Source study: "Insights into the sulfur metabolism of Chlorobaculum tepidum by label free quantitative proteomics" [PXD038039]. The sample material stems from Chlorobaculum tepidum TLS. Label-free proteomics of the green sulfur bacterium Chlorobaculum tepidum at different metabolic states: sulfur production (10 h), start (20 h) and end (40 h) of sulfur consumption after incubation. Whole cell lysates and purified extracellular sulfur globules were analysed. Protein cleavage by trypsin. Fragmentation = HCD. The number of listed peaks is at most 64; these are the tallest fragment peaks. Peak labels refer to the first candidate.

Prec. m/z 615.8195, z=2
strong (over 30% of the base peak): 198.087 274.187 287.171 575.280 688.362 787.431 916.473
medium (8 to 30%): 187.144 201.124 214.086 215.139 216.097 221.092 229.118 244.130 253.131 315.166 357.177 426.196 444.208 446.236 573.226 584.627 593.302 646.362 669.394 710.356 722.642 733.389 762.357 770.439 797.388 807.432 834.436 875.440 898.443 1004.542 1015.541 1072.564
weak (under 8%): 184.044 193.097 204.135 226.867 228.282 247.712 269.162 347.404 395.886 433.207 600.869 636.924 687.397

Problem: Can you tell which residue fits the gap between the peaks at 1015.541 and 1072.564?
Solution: The distance between the peaks is 57.023, which fits the residue mass of glycine (G), 57.021.

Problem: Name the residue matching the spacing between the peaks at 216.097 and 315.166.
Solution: The residue matching the gap of 99.069 is valine (V), residue mass 99.068.

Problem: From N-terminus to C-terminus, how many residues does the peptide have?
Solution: Peptide length = 12 residues.

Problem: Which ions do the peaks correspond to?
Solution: 274.187 = y2 +VR | 446.236 = y4 +GD | 575.280 = y5 +E | 688.362 = y6 +I | 787.431 = y7 +V | 916.473 = y8 +E | 1015.541 = y9 +V | 1072.564 = y10 +G | 216.097 = b3 +ASG | 315.166 = b4 +V | 444.208 = b5 +E | 198.087 = b3-18 | 426.196 = b5-18 | 287.171 = a4 | 201.124 = internal VE-28 | 229.118 = internal VE | 244.130 = internal SGV

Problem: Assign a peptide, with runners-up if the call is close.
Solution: ASGVEVIEGDVR, confident, 99%

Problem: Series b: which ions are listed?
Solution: b3, b4 and b5.

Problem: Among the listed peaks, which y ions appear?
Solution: y2, y4, y5, y6, y7, y8, y9 and y10.